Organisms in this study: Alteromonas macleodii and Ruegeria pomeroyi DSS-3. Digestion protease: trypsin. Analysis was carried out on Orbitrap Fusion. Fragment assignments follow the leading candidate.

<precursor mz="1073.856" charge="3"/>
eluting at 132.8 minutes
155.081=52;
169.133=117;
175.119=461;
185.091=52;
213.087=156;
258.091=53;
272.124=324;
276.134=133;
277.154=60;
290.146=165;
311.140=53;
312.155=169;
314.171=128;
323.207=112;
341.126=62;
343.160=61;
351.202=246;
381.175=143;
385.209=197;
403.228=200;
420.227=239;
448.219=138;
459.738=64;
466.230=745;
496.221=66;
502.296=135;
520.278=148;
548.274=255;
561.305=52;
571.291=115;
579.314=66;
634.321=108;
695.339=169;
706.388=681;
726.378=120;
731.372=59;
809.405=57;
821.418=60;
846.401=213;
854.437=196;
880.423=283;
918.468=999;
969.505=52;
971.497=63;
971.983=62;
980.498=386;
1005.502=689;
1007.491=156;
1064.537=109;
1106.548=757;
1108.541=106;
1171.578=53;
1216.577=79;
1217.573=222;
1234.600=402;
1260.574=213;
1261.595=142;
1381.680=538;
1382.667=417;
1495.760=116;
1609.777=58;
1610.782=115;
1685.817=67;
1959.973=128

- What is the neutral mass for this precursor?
  Computed: 3218.546 Da. Method: (m/z − 1.00728) × 3.

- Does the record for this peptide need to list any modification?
  No reportable modification.

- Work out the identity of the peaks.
  y1 at 175.119 | y2 at 290.146 | y3 at 403.228 | y4 at 502.296 | y6 at 706.388 | y7 at 821.418 | y8 at 918.468 | y8^2 at 459.738 | y9 at 1005.502 | y10 at 1106.548 | y11 at 1234.600 | y12 at 1381.680 | y14 at 1609.777 | y18 at 1959.973 | y18^2 at 980.498 | y20^2 at 1064.537 | b3 at 272.124 | b4 at 385.209 | b5 at 548.274 | b6 at 695.339 | b8 at 880.423 | b12 at 1260.574 | b16 at 1610.782 | y11-NH3 at 1217.573 | y18-H2O^2 at 971.497 | y18-NH3^2 at 971.983 | y19-NH3^2 at 1007.491 | a5 at 520.278 | internal PG at 155.081 | internal SP at 185.091 | internal PD at 213.087 | internal FQ at 276.134 | internal LY at 277.154 | internal YF at 311.140 | internal PVD at 312.155 | internal AEL at 314.171 | internal PGPV at 351.202 | internal PDPA at 381.175 | internal PAPGP at 420.227 | internal PGPVD at 466.230 | internal YFGQ at 496.221 | internal PGPVDI at 579.314

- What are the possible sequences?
  AAELYFGQPDPAPGPVDIFQTSPDGFVIDR (confident, 99%)

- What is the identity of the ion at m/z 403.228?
  The ion at m/z 403.228 is y3, corresponding to the last 3 residues (IDR), charge 1+.

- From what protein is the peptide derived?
  CENP-V/GFA domain-containing protein (SPO1290, Q5LTX0, Ruegeria pomeroyi), residues 42 to 71.

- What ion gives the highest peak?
  The peak at m/z 918.468 is the ion y8, which here means the last 8 residues (PDGFVIDR), charge 1+.

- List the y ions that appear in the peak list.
  y1, y2, y3, y4, y6, y7, y8, y9, y10, y11, y12, y14, y18 and y20.